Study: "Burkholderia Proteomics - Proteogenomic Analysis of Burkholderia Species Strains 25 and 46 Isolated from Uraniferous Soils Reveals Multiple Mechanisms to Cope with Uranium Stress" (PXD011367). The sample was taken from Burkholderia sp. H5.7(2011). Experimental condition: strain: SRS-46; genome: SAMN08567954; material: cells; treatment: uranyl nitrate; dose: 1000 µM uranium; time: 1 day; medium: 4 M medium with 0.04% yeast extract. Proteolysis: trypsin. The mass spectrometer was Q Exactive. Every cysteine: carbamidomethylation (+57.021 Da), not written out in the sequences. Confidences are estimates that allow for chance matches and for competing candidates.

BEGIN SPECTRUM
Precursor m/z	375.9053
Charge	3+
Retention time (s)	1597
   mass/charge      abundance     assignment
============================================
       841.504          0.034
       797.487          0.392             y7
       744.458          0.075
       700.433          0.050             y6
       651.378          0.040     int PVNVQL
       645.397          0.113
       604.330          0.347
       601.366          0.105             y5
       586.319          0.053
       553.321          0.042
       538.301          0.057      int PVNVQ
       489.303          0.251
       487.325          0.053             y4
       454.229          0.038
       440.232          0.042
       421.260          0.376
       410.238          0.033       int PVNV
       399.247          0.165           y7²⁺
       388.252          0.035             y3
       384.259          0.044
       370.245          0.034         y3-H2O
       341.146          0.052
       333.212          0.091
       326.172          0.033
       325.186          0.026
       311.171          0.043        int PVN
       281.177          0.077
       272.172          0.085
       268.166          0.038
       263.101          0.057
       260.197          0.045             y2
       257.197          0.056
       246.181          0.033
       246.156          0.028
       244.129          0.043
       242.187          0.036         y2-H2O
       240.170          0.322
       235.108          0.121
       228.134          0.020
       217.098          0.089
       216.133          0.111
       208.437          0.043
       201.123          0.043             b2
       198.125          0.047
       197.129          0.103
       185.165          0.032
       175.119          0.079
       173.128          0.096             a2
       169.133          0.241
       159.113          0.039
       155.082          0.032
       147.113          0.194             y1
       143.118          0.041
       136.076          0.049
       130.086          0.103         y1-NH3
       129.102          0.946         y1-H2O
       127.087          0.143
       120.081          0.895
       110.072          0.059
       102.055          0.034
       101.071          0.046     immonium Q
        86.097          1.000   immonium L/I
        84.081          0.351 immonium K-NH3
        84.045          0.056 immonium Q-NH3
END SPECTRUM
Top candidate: LSKPVNVQLK
Confidence in the match: 99%
Mods: none | Theoretical neutral mass: 1124.6917 Da | Precursor mass error: +2.1 ppm | Bond coverage: 8 of 9 | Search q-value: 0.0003 | Neutral mass: 1124.694 Da